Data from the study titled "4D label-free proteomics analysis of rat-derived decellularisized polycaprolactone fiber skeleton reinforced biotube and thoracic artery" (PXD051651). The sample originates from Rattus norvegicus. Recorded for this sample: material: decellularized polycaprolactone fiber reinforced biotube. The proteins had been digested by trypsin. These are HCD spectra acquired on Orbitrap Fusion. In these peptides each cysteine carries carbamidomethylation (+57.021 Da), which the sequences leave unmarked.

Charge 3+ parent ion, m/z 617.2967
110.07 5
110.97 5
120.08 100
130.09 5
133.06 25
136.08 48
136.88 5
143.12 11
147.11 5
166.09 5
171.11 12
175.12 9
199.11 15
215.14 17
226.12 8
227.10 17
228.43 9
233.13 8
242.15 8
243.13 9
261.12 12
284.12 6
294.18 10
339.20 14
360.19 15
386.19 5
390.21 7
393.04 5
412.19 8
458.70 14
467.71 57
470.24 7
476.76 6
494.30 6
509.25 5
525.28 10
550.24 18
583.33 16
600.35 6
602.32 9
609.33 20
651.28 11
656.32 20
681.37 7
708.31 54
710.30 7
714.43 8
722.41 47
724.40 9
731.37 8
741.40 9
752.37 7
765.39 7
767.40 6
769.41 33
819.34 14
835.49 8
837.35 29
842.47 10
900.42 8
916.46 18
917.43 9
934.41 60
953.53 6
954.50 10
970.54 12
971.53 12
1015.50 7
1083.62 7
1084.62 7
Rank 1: WPQIMIFPEGTCTNR
Chance of being right: 99%
Runners-up: none close
Modifications: only the fixed ones | Mass error: +1.7 ppm | Matched intensity: 53% | Backbone bonds with an ion: 11 of 14 | Species: Rattus norvegicus | Observed mass: 1848.868 Da | Residues whose order the peaks leave open: W1-Q3, T13-N14
Identified fragments:
120.08,immonium F
175.12,y(1)
199.11,int(PE-CO)
226.12,int(PQ)
227.10,int(PE)
242.15,int(QI)
284.12,int(PEG)
339.20,int(PQI)
390.21,y(3)
412.19,b(3)
458.70,y(8)-H2O²⁺
467.71,y(8)²⁺
470.24,int(PQIM)
525.28,b(4)
550.24,y(4)
583.33,int(PQIMI)
651.28,y(5)
656.32,b(5)
708.31,y(6)
752.37,b(6)-NH3
769.41,b(6)
819.34,y(7)-H2O
837.35,y(7)
934.41,y(8)